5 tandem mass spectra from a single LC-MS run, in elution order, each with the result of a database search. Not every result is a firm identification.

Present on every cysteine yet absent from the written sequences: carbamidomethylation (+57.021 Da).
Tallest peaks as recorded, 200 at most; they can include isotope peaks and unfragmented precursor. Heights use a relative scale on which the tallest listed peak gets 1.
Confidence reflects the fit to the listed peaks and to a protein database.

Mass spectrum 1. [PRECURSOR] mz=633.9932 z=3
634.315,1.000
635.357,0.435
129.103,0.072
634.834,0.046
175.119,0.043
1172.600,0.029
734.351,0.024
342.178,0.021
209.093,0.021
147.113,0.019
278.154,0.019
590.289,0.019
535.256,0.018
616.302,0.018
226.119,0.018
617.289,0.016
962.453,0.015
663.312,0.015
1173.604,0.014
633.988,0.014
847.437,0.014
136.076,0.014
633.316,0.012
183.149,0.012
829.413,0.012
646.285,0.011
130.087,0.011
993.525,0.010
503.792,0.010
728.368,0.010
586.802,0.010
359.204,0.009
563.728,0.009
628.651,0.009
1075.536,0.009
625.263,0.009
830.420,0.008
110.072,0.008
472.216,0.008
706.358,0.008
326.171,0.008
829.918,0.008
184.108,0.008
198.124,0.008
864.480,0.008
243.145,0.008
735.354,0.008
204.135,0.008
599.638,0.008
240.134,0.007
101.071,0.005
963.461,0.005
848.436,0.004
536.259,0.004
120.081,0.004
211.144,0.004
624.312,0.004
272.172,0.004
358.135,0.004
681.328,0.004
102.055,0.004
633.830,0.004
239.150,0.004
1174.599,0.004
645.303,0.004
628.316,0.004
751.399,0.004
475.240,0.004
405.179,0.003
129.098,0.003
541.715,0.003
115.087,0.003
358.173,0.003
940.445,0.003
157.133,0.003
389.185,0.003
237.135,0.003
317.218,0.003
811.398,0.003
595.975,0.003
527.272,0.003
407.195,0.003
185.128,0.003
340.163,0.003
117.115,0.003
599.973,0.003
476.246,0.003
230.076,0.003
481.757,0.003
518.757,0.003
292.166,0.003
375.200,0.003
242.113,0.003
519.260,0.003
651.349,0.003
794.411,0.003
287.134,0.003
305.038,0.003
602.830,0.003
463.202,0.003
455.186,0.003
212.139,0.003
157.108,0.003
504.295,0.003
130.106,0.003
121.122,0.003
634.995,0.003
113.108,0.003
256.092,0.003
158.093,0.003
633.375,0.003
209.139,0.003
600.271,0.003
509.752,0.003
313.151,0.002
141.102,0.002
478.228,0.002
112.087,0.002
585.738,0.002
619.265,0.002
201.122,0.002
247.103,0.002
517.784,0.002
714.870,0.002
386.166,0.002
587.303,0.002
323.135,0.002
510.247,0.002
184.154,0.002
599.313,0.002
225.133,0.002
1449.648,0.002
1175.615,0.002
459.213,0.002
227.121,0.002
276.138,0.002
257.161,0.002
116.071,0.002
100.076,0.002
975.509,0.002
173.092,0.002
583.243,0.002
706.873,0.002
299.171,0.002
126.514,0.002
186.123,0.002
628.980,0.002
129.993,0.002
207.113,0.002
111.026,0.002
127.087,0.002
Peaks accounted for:
mz,ion
147.113,y1 +K
278.154,y2 +M
407.195,y3 +E
478.228,y4 +A
535.256,y5 +G
663.312,y6 +Q
734.351,y7 +A
847.437,y8 +L
962.453,y9 +D
1075.536,y10 +L
1172.600,y11 +P
586.802,y11 2+
714.870,y13 2+ +QK
829.413,y15 2+ +ND
595.975,y16 3+ +K
243.145,b2 +NK
472.216,b4 +ND
600.271,b5 +Q
728.368,b6 +K
527.272,b9 2+ +PLD
129.103,y1-H2O
130.087,y1-NH3
389.185,y3-H2O
645.303,y6-H2O
646.285,y6-NH3
706.358,y13-NH3 2+
225.133,b2-H2O
226.119,b2-NH3
340.163,b3-NH3
455.186,b4-NH3
583.243,b5-NH3
518.757,b9-NH3 2+
628.316,precursor-NH3 3+
633.988,precursor 3+
326.171,int PLD
358.135,int NDQ
358.173,int KND
386.166,int QGAE
101.071,imm Q
102.055,imm E
130.106,y1-H2O 13C
227.121,b2-NH3 13C
519.260,b9-NH3 2+ 13C
536.259,y5 13C
587.303,y11 2+ 13C
735.354,y7 13C
829.918,y15 2+ 13C
830.420,y15 2+ 13C2
848.436,y8 13C
963.461,y9 13C
1173.604,y11 13C
1174.599,y11 13C2
Top candidate: NKNDQKPLDLAQGAEMK (prob. 99%)
Organism: Homo sapiens
Observed mass: 1898.958 Da

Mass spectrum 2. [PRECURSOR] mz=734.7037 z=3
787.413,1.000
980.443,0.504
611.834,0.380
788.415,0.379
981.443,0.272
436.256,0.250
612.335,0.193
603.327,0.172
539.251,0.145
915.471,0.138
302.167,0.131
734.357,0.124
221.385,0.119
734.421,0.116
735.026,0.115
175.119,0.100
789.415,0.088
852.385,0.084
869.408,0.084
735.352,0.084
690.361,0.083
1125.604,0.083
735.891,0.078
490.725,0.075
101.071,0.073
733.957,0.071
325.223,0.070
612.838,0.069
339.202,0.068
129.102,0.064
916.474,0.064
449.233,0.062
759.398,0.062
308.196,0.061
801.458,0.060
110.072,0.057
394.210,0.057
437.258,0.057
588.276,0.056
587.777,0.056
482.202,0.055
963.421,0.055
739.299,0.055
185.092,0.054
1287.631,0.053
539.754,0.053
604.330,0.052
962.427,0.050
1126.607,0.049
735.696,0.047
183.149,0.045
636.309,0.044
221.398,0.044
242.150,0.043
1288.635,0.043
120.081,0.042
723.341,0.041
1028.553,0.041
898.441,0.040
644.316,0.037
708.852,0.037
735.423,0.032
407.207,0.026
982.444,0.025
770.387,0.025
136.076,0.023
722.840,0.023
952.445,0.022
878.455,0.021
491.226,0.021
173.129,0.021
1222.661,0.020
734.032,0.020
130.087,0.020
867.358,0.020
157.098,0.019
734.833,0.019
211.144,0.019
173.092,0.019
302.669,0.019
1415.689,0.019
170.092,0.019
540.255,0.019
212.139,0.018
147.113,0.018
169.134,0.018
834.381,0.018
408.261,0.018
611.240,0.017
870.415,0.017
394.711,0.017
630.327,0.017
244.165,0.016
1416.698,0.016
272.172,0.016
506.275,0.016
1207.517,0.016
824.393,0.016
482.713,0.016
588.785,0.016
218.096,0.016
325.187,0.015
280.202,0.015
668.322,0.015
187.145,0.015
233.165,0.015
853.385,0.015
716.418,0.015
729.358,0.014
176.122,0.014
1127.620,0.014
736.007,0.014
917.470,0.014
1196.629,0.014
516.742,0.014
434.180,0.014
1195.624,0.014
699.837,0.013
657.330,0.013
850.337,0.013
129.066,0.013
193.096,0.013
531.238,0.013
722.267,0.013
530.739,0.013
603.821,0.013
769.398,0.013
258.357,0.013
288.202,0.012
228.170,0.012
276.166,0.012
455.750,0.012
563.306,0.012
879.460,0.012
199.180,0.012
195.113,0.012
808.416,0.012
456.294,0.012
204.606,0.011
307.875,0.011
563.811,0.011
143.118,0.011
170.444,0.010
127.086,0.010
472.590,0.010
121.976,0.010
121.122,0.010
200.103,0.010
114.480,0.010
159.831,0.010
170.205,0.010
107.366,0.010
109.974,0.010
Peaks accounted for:
mz,ion
175.119,y1 +R
276.166,y2 +T
407.207,y3 +M
506.275,y4 +V
603.327,y5 +P
302.167,y5 2+
690.361,y6 +S
787.413,y7 +P
394.210,y7 2+
915.471,y8 +Q
1028.553,y9 +L
1125.604,y10 +P
563.306,y10 2+
1222.661,y11 +P
611.834,y11 2+
242.150,b2 +LQ
636.309,b5 +QQ[+0.9840]H
723.341,b6 +S
852.385,b7 +E
980.443,b8 +Q
490.725,b8 2+
539.251,b9 2+ +P
587.777,b10 2+ +P
1287.631,b11 +L
644.316,b11 2+
1415.689,b12 +Q
769.398,y7-H2O
770.387,y7-NH3
449.233,y8-H2O 2+
834.381,b7-H2O
962.427,b8-H2O
963.421,b8-NH3
530.739,b9-NH3 2+
699.837,b12-NH3 2+
824.393,a7
952.445,a8
157.098,int PS-CO
183.149,int PL-CO
185.092,int PS
195.113,int PP
211.144,int PL
308.196,int PPL
339.202,int PLQ
436.256,int QPPL
482.202,int QQ[+0.9840]HS
101.071,imm Q
110.072,imm H
176.122,y1 13C
302.669,y5 2+ 13C
394.711,y7 2+ 13C
437.258,int QPPL 13C
491.226,b8 2+ 13C
531.238,b9-NH3 2+ 13C
539.754,b9 2+ 13C
540.255,b9 2+ 13C2
563.811,y10 2+ 13C
588.276,b10 2+ 13C
604.330,y5 13C
612.335,y11 2+ 13C
612.838,y11 2+ 13C2
788.415,y7 13C
789.415,y7 13C2
853.385,b7 13C
916.474,y8 13C
917.470,y8 13C2
981.443,b8 13C
982.444,b8 13C2
1126.607,y10 13C
1127.620,y10 13C2
1288.635,b11 13C
1416.698,b12 13C
Top candidate: LQQQ[+0.9840]HSEQPPLQPSPVMTR (prob. 60%); LQQ[+0.9840]QHSEQPPLQPSPVMTR (prob. 35%)
Organism: Homo sapiens
Observed mass: 2201.089 Da

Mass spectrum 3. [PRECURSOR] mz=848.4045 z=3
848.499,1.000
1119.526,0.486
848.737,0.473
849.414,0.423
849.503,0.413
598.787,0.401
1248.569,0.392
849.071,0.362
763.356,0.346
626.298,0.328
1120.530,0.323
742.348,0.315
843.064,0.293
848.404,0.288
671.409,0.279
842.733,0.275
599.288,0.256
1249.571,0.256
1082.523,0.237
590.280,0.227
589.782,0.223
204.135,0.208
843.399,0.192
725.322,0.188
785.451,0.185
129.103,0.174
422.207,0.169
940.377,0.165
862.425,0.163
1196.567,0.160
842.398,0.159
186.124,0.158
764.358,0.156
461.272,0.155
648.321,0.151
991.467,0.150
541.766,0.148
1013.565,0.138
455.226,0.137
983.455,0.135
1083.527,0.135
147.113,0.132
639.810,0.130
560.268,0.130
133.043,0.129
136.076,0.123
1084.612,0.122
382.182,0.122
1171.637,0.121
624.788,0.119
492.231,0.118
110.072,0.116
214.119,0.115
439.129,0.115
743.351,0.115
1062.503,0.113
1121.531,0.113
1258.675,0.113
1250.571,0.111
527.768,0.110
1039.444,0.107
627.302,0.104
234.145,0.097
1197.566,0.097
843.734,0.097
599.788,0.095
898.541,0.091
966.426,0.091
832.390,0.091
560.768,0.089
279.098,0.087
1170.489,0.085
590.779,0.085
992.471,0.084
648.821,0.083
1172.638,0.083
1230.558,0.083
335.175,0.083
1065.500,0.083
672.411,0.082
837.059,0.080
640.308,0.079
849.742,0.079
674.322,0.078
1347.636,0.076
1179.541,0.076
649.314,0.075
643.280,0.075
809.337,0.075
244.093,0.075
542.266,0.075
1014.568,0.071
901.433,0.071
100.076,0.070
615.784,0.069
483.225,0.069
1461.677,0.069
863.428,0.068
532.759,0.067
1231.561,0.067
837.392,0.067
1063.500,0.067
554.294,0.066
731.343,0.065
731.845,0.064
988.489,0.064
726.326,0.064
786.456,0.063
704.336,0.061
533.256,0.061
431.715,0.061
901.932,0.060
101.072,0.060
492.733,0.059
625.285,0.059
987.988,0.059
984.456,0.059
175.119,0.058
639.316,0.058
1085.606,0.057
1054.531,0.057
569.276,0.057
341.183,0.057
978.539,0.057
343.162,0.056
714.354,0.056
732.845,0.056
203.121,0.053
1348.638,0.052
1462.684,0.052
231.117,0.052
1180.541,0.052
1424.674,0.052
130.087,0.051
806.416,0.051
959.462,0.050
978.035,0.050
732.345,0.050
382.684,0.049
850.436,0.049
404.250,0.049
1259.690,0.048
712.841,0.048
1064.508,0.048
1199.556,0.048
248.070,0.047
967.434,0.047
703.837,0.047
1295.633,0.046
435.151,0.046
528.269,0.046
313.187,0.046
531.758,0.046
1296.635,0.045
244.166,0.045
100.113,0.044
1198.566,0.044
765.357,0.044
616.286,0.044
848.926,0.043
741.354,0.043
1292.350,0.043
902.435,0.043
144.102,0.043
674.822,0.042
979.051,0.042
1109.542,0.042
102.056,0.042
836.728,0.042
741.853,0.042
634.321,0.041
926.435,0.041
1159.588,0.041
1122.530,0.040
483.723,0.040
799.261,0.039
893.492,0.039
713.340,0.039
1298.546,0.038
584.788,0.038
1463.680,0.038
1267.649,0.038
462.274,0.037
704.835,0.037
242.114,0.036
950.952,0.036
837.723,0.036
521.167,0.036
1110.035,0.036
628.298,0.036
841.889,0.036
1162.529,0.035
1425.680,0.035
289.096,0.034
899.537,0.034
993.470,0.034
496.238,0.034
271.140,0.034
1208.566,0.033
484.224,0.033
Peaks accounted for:
mz,ion
147.113,y1 +K
204.135,y2 +G
335.175,y3 +M
422.207,y4 +S
569.276,y5 +F
626.298,y6 +G
763.356,y7 +H
382.182,y7 2+
862.425,y8 +V
431.715,y8 2+
991.467,y9 +E
496.238,y9 2+
1062.503,y10 +A
531.758,y10 2+
1119.526,y11 +G
560.268,y11 2+
1248.569,y12 +E
624.788,y12 2+
1347.636,y13 +V
674.322,y13 2+
1461.677,y14 +N
731.343,y14 2+
901.433,y18 2+
244.093,b2 +QD
643.280,b5 +ENR
742.348,b6 +V
926.435,b8 +PS
983.455,b9 +G
492.231,b9 2+
1082.523,b10 +V
541.766,b10 2+
1196.567,b11 +N
598.787,b11 2+
1295.633,b12 +V
648.321,b12 2+
1424.674,b13 +E
712.841,b13 2+
741.354,b14 2+ +G
959.462,b18 2+
129.103,y1-H2O
130.087,y1-NH3
186.124,y2-H2O
1230.558,y12-H2O
615.784,y12-H2O 2+
1199.556,y23-NH3 2+
725.322,b6-NH3
966.426,b9-NH3
483.225,b9-H2O 2+
1065.500,b10-NH3
532.759,b10-H2O 2+
1179.541,b11-NH3
589.782,b11-H2O 2+
639.316,b12-H2O 2+
639.810,b12-NH3 2+
703.837,b13-H2O 2+
704.336,b13-NH3 2+
832.390,b16-H2O 2+
101.072,a1
714.354,a6
1054.531,a10
842.398,precursor-H2O 3+
842.733,precursor-NH3 3+
848.404,precursor 3+
214.119,int VN
242.114,int PSG
271.140,int GVN
313.187,int VNV
341.183,int VPSG
343.162,int NVE
455.226,int PSGVN
554.294,int PSGVNV
102.056,imm E
110.072,imm H
382.684,y7 2+ 13C
483.723,b9-H2O 2+ 13C
484.224,b9-H2O 2+ 13C2
492.733,b9 2+ 13C
533.256,b10-H2O 2+ 13C
542.266,b10 2+ 13C
560.768,y11 2+ 13C
590.280,b11-H2O 2+ 13C
590.779,b11-H2O 2+ 13C2
599.288,b11 2+ 13C
599.788,b11 2+ 13C2
616.286,y12-H2O 2+ 13C
625.285,y12 2+ 13C
627.302,y6 13C
640.308,b12-NH3 2+ 13C
648.821,b12 2+ 13C
674.822,y13 2+ 13C
704.835,b13-NH3 2+ 13C
713.340,b13 2+ 13C
726.326,b6-NH3 13C
731.845,y14 2+ 13C
732.345,y14 2+ 13C2
732.845,y14 2+ 13C3
741.853,b14 2+ 13C
743.351,b6 13C
764.358,y7 13C
765.357,y7 13C2
843.064,precursor-NH3 3+ 13C
843.399,precursor-NH3 3+ 13C2
843.734,precursor-NH3 3+ 13C3
848.737,precursor 3+ 13C
849.071,precursor 3+ 13C2
863.428,y8 13C
901.932,y18 2+ 13C
902.435,y18 2+ 13C2
967.434,b9-NH3 13C
984.456,b9 13C
992.471,y9 13C
993.470,y9 13C2
1063.500,y10 13C
1064.508,y10 13C2
1083.527,b10 13C
1120.530,y11 13C
1121.531,y11 13C2
1122.530,y11 13C3
1180.541,b11-NH3 13C
1197.566,b11 13C
1198.566,b11 13C2
1231.561,y12-H2O 13C
1249.571,y12 13C
1250.571,y12 13C2
1296.635,b12 13C
1348.638,y13 13C
1425.680,b13 13C
1462.684,y14 13C
1463.680,y14 13C2
Top candidate: QDENRVPSGVNVEGAEVHGFSMGK (prob. 99%)
Organism: Homo sapiens
Observed mass: 2542.192 Da

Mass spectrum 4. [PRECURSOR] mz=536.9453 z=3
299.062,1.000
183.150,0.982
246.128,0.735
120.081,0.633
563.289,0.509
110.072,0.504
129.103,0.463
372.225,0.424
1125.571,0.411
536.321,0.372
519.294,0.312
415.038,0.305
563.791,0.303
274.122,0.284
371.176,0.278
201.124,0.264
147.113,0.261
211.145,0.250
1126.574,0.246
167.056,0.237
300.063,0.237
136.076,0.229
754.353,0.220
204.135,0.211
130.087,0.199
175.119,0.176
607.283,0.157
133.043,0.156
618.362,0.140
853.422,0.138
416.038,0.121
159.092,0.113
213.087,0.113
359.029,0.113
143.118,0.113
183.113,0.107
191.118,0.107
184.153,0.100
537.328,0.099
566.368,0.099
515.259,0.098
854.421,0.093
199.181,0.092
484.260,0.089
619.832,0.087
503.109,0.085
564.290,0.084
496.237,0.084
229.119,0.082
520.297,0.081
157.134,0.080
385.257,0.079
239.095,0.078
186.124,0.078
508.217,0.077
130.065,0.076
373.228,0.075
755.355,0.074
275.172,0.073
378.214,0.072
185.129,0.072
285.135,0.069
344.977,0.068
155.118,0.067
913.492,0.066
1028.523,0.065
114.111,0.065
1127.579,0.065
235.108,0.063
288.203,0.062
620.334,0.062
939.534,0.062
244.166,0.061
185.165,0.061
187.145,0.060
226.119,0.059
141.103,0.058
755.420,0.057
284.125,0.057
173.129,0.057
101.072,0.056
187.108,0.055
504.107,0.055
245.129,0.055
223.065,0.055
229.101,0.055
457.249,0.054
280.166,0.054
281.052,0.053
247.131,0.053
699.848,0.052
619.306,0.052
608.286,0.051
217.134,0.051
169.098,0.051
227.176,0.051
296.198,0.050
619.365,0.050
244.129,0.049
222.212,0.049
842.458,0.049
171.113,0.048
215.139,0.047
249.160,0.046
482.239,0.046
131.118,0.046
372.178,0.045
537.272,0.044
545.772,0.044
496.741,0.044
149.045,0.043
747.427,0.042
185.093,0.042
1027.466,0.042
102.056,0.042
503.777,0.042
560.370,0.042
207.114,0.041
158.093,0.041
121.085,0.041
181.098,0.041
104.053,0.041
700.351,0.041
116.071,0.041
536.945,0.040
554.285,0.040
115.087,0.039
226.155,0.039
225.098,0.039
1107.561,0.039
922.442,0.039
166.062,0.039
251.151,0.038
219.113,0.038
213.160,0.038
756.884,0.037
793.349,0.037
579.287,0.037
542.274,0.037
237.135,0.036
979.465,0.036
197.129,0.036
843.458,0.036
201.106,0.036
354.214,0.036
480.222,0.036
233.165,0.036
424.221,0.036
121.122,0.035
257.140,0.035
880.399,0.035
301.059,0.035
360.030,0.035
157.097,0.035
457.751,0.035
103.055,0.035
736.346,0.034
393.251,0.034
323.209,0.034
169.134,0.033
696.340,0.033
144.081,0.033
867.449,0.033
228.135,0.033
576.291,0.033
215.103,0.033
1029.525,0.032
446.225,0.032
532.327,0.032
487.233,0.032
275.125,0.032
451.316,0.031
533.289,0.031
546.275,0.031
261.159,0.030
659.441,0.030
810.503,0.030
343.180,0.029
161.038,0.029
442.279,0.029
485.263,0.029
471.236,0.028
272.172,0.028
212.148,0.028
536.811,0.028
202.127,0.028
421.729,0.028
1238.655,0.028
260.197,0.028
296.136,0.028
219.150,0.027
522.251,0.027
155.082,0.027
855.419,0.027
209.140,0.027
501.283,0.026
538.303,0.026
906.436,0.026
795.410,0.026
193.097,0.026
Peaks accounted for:
mz,ion
147.113,y1 +K
204.135,y2 +G
275.172,y3 +A
372.225,y4 +P
519.294,y5 +F
618.362,y6 +V
755.420,y7 +H
378.214,y7 2+
842.458,y8 +S
421.729,y8 2+
913.492,y9 +A
457.249,y9 2+
1028.523,y10 +D
1125.571,y11 +P
563.289,y11 2+
1238.655,y12 +L
619.832,y12 2+
699.848,y13 2+ +C
211.145,b2 +PI
371.176,b3 +C
484.260,b4 +L
696.340,b6 +PD
496.237,b9 2+ +ASH
545.772,b10 2+ +V
619.306,b11 2+ +F
129.103,y1-H2O
130.087,y1-NH3
186.124,y2-H2O
187.108,y2-NH3
354.214,y4-H2O
1107.561,y11-H2O
554.285,y11-H2O 2+
487.233,b9-H2O 2+
183.150,a2
343.180,a3
536.945,precursor 3+
141.103,int PA-CO
169.098,int PA
185.093,int PD-CO
209.140,int HV-CO
213.087,int PD
217.134,int FP-CO
225.098,int SH
226.119,int PAG
237.135,int HV
245.129,int FP
246.128,int IC-CO
274.122,int IC
284.125,int PDA
296.136,int ASH
471.236,int SHVF
508.217,int PDASH
607.283,int PDASHV
110.072,imm H
120.081,imm F
133.043,imm C(cam)
121.085,imm F 13C
184.153,a2 13C
212.148,b2 13C
247.131,int IC-CO 13C
275.125,int IC 13C
372.178,b3 13C
373.228,y4 13C
457.751,y9 2+ 13C
485.263,b4 13C
496.741,b9 2+ 13C
520.297,y5 13C
546.275,b10 2+ 13C
563.791,y11 2+ 13C
564.290,y11 2+ 13C2
608.286,int PDASHV 13C
619.365,y6 13C
620.334,y12 2+ 13C
700.351,y13 2+ 13C
843.458,y8 13C
1029.525,y10 13C
1126.574,y11 13C
1127.579,y11 13C2
Top candidate: PICLPDASHVFPAGK (prob. 99%)
Organism: Homo sapiens
Observed mass: 1607.814 Da

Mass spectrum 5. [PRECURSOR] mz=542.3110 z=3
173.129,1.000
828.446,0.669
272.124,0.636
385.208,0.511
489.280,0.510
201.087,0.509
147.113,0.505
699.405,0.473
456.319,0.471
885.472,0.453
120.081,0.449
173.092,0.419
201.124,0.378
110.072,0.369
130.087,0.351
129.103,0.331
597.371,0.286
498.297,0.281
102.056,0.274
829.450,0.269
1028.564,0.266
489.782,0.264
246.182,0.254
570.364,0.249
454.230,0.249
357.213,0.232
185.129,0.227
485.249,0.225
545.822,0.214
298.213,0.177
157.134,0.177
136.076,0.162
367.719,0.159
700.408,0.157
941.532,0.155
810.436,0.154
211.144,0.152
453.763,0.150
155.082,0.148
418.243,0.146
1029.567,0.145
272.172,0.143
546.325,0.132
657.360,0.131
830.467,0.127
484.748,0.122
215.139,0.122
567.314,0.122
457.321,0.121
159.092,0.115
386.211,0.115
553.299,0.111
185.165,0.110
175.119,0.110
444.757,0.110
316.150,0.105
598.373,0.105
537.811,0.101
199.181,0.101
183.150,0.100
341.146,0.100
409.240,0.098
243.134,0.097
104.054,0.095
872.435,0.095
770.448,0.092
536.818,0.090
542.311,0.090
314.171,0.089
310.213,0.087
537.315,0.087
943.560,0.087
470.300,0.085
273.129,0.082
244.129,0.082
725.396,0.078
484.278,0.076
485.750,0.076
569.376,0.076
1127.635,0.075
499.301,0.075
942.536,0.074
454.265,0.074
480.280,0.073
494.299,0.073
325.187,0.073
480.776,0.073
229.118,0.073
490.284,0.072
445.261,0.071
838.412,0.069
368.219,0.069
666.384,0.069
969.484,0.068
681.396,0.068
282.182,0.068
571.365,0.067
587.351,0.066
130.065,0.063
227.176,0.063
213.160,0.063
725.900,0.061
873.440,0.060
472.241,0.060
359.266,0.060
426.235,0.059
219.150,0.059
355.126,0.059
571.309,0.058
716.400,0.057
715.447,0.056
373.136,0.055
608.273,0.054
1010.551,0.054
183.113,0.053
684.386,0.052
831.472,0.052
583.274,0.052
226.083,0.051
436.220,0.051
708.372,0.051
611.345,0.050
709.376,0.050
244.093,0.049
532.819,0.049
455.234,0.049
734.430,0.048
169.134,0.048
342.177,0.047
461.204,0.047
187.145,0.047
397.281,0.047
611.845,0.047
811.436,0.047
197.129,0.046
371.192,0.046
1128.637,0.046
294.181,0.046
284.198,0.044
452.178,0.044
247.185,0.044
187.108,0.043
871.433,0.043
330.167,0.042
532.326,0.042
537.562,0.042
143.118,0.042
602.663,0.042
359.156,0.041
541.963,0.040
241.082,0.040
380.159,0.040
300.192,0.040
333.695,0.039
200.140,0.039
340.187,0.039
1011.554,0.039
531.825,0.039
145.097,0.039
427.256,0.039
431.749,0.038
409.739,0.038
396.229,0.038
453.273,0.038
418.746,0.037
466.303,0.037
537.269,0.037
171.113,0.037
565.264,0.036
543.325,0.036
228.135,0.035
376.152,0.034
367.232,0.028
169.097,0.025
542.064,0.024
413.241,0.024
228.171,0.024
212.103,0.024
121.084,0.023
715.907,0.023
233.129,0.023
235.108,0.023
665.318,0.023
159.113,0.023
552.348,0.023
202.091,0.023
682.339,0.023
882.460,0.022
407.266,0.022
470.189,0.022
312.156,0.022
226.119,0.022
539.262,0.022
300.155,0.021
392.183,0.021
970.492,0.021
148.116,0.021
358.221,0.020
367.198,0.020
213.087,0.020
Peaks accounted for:
mz,ion
147.113,y1 +K
246.182,y2 +V
359.266,y3 +L
456.319,y4 +P
570.364,y5 +N
699.405,y6 +E
828.446,y7 +E
941.532,y8 +L
1028.564,y9 +S
1127.635,y10 +V
201.087,b2 +AE
272.124,b3 +A
385.208,b4 +I
498.297,b5 +I
129.103,y1-H2O
130.087,y1-NH3
228.171,y2-H2O
681.396,y6-H2O
810.436,y7-H2O
1010.551,y9-H2O
367.198,b4-H2O
480.280,b5-H2O
666.384,b7-H2O
173.092,a2
244.129,a3
357.213,a4
470.300,a5
542.311,precursor 3+
282.182,int IVS-H2O
298.213,int AII
300.192,int IVS
310.213,int PLV
312.156,int SLE-H2O
314.171,int EAI
325.187,int NPL
330.167,int SLE
341.146,int ENP
355.126,int EEN-H2O
373.136,int EEN
397.281,int AIIV
427.256,int EAII
454.230,int ENPL
470.189,int EENP
102.056,imm E
148.116,y1 13C
202.091,b2 13C
247.185,y2 13C
273.129,b3 13C
386.211,b4 13C
455.234,int ENPL 13C
457.321,y4 13C
499.301,b5 13C
571.365,y5 13C
700.408,y6 13C
811.436,y7-H2O 13C
829.450,y7 13C
942.536,y8 13C
1011.554,y9-H2O 13C
1029.567,y9 13C
1128.637,y10 13C
Top candidate: AEAIIVSLEENPLVK (prob. 99%)
Organism: Homo sapiens
Observed mass: 1623.911 Da

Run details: The specimen is from Homo sapiens. Sample details: material: kidney tissue; method: LC-MS/MS, Q Exactive HF. The digestion used trypsin. The method of fragmentation was HCD.